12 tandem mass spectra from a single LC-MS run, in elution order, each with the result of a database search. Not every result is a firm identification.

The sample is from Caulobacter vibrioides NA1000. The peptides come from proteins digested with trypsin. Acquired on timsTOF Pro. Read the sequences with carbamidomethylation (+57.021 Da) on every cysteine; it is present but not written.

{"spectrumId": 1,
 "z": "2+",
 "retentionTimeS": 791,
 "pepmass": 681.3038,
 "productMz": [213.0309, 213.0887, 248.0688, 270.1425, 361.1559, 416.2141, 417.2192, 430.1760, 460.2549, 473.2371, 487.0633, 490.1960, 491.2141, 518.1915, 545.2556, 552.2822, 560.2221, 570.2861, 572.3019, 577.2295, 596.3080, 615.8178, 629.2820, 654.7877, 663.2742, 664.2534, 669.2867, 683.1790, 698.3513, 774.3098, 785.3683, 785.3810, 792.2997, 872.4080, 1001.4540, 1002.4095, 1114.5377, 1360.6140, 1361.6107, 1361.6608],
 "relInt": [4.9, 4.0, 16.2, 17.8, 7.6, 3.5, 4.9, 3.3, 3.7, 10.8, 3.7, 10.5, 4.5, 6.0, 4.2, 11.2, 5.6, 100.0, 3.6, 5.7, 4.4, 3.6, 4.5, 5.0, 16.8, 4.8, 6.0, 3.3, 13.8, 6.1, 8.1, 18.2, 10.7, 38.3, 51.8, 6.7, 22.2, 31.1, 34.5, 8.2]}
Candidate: SCLESSQPGPDGK (0.99)
Species: Caulobacter vibrioides
Neutral mass: 1360.593 Da
Residues whose order the peaks leave open: S1-C2, P10-K13
Peaks accounted for: y6 (570.2861); y10 (1001.4540); y9 (872.4080); y11 (1114.5377); y8 (785.3810); b2 (248.0688); y7 (698.3513); y6-H2O (552.2822); y5 (473.2371); b4 (490.1960); b3 (361.1559); b7-H2O (774.3098); b5 (577.2295); b6 (664.2534); y12-NH3²⁺ (629.2820); internal PD (213.0887); y4 (416.2141)

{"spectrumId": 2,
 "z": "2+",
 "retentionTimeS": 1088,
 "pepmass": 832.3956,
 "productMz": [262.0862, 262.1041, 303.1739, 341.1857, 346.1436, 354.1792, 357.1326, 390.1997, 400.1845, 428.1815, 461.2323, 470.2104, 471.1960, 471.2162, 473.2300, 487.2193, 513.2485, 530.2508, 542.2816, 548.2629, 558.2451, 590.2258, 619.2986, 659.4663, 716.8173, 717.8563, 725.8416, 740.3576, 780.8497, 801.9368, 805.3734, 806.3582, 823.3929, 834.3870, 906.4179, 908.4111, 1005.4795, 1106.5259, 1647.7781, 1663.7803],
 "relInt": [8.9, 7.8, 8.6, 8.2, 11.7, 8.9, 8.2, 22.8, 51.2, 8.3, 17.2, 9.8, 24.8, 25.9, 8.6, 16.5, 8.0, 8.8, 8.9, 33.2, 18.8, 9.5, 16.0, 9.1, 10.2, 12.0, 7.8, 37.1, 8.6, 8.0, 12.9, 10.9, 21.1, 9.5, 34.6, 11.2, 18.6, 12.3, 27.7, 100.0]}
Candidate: AAAADASTVTDAASAKDQ (0.99)
Species: Caulobacter vibrioides
Neutral mass: 1662.777 Da
Residues whose order the peaks leave open: A4-D5, D11-A12, D17-Q18
Peaks accounted for: b5 (400.1845); b9-H2O (740.3576); y9 (906.4179); y5 (548.2629); b6 (471.2162); y3 (390.1997); p-H2O²⁺ (823.3929); b7 (558.2451); y10 (1005.4795); y4 (461.2323); y6 (619.2986); y8 (805.3734); y11 (1106.5259); y15-H2O²⁺ (716.8173); y5-H2O (530.2508); y2 (262.1041); y15²⁺ (725.8416)

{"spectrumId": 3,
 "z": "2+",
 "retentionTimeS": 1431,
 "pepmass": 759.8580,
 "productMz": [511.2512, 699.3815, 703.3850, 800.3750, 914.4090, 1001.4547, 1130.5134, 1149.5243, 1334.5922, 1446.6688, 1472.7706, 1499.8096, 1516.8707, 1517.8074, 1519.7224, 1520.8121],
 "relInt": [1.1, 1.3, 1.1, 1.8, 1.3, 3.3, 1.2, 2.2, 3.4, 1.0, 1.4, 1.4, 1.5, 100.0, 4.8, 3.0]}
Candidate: AIN[+0.9840]AFSNSTTNSYK (0.85)
Species: Caulobacter vibrioides
Neutral mass: 1517.701 Da
Residues whose order the peaks leave open: A1-I2, N3-F5, S8-T10, N11-K14
Peaks accounted for: y12 (1334.5922); y9 (1001.4547); y7 (800.3750); y8 (914.4090); y10-H2O (1130.5134); y4 (511.2512)

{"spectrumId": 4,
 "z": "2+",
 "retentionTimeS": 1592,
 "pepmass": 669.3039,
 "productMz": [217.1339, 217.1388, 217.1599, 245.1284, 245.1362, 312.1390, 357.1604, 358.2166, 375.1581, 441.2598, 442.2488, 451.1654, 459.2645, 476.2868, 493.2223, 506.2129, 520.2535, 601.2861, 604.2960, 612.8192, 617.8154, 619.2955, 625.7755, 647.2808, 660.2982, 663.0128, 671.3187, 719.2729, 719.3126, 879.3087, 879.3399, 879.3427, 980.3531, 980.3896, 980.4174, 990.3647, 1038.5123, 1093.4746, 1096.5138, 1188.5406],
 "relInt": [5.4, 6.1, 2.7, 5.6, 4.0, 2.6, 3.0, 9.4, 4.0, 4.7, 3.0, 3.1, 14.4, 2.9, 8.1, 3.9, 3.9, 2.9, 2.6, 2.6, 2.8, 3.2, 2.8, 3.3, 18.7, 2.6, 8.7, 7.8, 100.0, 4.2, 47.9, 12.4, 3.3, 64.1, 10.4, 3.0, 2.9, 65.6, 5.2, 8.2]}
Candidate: MILTCPECASR (0.99)
Species: Caulobacter vibrioides
Neutral mass: 1336.593 Da
Residues whose order the peaks leave open: M1-I2, P6-E7, C8-R11
Peaks accounted for: y6 (719.3126); y9 (1093.4746); y8 (980.3896); p-H2O²⁺ (660.2982); b4 (459.2645); y7 (879.3427); b3 (358.2166); y10-H2O (1188.5406); y4 (493.2223); a2 (217.1388); b2 (245.1284); b4-H2O (441.2598); b5 (619.2955); b5-H2O (601.2861)

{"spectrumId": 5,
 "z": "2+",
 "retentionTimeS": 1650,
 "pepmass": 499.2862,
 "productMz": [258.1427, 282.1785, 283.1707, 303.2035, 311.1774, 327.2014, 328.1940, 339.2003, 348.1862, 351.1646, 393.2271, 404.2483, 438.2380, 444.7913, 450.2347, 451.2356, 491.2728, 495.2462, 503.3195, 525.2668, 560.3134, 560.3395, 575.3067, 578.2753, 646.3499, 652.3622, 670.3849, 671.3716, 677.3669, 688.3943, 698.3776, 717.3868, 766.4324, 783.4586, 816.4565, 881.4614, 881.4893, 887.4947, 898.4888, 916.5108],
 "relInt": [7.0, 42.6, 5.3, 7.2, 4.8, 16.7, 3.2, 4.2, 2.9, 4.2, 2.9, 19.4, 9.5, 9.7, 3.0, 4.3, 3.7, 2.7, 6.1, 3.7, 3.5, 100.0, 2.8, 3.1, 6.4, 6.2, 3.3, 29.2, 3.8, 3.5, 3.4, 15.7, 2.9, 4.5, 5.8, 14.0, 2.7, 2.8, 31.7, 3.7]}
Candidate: VD[-18.0106]IQGVTVGK (0.75)
Neutral mass: 996.558 Da
Peaks accounted for: y6 (560.3395); a3 (282.1785); y9 (898.4888); y7-NH3 (671.3716); y4 (404.2483); y9-NH3 (881.4614); b4 (438.2380); y3 (303.2035); internal GVT (258.1427); y5 (503.3195); y8-H2O (783.4586); b7-H2O (677.3669); y7 (688.3943); y7-H2O (670.3849)

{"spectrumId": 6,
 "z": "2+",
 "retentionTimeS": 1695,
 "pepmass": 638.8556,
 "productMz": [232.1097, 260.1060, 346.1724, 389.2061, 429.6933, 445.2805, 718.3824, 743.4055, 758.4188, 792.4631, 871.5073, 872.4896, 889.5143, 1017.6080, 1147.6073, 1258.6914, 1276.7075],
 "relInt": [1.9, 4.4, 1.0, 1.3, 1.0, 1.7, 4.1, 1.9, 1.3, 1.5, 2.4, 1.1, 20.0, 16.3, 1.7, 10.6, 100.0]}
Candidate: CVKPFTVQGLK (0.90)
Species: Caulobacter vibrioides
Neutral mass: 1275.697 Da
Residues whose order the peaks leave open: C1-V2, F5-V7, Q8-K11
Peaks accounted for: p (1276.7075); y8 (889.5143); y9 (1017.6080); b2 (260.1060); y8-H2O (871.5073); a2 (232.1097); y4 (445.2805); y7 (792.4631); y8-NH3 (872.4896)

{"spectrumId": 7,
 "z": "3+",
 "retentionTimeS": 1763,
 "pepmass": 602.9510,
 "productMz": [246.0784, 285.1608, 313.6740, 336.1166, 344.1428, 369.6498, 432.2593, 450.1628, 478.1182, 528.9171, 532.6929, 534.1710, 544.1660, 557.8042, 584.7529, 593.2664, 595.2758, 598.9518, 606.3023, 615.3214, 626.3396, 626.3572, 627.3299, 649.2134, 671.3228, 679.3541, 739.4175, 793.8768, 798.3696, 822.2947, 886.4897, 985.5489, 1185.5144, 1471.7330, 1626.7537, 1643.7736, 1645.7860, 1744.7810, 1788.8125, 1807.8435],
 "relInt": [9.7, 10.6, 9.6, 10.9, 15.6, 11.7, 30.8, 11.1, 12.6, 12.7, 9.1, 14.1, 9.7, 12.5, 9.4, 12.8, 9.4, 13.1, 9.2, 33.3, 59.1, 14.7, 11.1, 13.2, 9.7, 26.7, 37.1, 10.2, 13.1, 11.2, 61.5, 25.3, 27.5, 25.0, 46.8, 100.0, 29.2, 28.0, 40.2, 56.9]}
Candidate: YGDNQDEVFLGHSVAR (0.99)
Species: Caulobacter vibrioides
Neutral mass: 1805.831 Da
Residues whose order the peaks leave open: S13-R16
Peaks accounted for: y15 (1643.7736); y8 (886.4897); y6 (626.3396); y15-NH3 (1626.7537); y7 (739.4175); y11²⁺ (615.3214); y4 (432.2593); y12²⁺ (679.3541); y9 (985.5489); y13 (1471.7330); internal DEV (344.1428); y10²⁺ (557.8042); b7 (822.2947); b4 (450.1628); b3 (336.1166); y5²⁺ (285.1608); y14²⁺ (793.8768); y6²⁺ (313.6740); y11-H2O²⁺ (606.3023)

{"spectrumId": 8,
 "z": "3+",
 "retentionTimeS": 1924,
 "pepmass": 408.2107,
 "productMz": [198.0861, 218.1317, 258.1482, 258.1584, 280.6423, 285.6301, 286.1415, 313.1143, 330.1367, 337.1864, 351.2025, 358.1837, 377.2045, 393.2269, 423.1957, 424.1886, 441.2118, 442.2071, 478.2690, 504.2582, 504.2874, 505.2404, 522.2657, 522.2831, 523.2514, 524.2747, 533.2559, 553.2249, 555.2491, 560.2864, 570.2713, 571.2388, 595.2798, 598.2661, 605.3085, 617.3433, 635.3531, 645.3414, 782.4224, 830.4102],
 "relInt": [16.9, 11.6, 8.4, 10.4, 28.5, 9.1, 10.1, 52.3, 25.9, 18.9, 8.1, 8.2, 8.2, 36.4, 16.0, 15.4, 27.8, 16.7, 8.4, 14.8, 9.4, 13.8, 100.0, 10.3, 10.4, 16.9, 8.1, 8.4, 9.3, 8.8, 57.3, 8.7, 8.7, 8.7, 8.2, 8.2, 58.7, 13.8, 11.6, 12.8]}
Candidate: QSD[-18.0106]KFLEAFR (0.45); QS[-18.0106]DKFLEAFR (0.40)
Species: Caulobacter vibrioides
Neutral mass: 1221.610 Da
Peaks accounted for (first sequence): y4 (522.2657); y5 (635.3531); b5-H2O (570.2713); b3 (313.1143); y3 (393.2269); b4 (441.2118); b2-H2O (198.0861); b4-H2O (423.1957); b4-NH3 (424.1886); y4-H2O (504.2582); y4-NH3 (505.2404); b7 (830.4102); y6 (782.4224); y5-H2O (617.3433)

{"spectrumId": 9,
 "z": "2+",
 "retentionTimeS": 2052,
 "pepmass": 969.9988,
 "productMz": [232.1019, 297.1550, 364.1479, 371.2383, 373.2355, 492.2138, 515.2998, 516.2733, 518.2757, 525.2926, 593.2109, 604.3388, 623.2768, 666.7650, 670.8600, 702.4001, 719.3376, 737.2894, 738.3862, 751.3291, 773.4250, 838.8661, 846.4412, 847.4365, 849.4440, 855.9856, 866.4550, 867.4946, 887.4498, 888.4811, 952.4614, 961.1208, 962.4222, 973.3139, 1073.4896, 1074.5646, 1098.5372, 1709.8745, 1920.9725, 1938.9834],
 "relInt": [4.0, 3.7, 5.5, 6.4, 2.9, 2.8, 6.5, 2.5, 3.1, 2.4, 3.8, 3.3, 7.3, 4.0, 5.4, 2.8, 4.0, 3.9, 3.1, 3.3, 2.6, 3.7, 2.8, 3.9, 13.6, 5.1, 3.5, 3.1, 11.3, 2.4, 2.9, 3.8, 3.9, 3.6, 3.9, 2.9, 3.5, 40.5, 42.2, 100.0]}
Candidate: QTPQANIIADDAVSGSPVR (0.35)
Neutral mass: 1937.983 Da
Peaks accounted for: p (1938.9834); y17 (1709.8745); b8-NH3 (849.4440); y9 (887.4498); b6-NH3 (623.2768); y5 (515.2998); y3 (371.2383); internal PQA (297.1550); y17-H2O²⁺ (846.4412)

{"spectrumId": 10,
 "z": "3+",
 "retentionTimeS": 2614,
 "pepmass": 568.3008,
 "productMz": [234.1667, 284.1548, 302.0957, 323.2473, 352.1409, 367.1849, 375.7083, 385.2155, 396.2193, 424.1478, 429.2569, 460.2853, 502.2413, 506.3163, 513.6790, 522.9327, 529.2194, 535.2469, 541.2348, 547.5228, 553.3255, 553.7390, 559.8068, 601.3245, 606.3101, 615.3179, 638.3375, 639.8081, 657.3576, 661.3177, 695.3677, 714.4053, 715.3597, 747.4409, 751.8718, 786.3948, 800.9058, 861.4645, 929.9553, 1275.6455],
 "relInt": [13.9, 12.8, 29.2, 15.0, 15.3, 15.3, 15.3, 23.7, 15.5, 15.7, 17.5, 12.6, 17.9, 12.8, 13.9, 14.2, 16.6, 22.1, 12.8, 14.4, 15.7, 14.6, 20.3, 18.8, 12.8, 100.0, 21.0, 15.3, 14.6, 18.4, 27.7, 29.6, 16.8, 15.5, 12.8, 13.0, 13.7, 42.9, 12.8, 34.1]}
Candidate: ISNIN[+0.9840]GELFVVMTHK (0.60)
Neutral mass: 1701.881 Da
Peaks accounted for: y5 (615.3179); y7 (861.4645); y11 (1275.6455); y6 (714.4053); internal N[+0.9840]GE (302.0957); y3 (385.2155); y14-H2O²⁺ (786.3948)

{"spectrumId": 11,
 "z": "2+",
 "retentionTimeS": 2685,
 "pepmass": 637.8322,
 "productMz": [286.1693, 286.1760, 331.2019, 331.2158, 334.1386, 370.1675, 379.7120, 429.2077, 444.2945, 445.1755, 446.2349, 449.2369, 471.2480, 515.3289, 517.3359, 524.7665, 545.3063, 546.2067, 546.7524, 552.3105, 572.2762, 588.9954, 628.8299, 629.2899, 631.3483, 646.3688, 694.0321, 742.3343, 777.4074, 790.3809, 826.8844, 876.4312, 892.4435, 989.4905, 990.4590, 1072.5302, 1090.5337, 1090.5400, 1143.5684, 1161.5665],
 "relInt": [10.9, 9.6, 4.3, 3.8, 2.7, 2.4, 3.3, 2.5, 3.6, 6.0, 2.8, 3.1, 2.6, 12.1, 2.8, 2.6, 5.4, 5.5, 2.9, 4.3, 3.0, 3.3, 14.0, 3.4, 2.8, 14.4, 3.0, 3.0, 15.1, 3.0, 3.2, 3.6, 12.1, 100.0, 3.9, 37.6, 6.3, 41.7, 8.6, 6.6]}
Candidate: IATPDMMALVGR (0.99)
Species: Caulobacter vibrioides
Neutral mass: 1273.650 Da
Residues whose order the peaks leave open: L9-R12
Peaks accounted for: y9 (989.4905); y10 (1090.5400); y10-H2O (1072.5302); y7 (777.4074); y6 (646.3688); p-H2O²⁺ (628.8299); y5 (515.3289); y8 (892.4435); b3 (286.1760); y11-H2O (1143.5684); y11 (1161.5665); internal TPDM (445.1755); internal PDMMA (546.2067); y4 (444.2945); b6 (629.2899); b7-H2O (742.3343); y11-H2O²⁺ (572.2762)

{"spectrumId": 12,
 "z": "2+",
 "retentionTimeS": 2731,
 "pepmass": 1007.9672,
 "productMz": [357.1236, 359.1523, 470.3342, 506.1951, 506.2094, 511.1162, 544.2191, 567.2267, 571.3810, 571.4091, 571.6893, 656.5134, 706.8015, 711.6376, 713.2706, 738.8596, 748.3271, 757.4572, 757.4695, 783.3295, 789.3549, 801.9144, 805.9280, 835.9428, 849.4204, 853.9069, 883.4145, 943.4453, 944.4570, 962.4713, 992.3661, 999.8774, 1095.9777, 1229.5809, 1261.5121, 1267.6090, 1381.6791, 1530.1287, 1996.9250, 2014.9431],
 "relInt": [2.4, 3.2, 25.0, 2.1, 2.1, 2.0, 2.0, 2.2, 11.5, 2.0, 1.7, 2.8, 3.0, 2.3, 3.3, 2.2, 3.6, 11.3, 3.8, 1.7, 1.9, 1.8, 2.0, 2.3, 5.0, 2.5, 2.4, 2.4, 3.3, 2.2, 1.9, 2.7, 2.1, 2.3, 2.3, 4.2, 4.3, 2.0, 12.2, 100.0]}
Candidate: STESTQNMESYWTPILK (0.90)
Species: Caulobacter vibrioides
Neutral mass: 2013.920 Da
Residues whose order the peaks leave open: S1-E3, S4-T5, N7-Y11, P14-K17
Peaks accounted for: p (2014.9431); y4 (470.3342); y5 (571.3810); y6 (757.4572); y14²⁺ (849.4204); y11 (1381.6791); b5 (506.2094)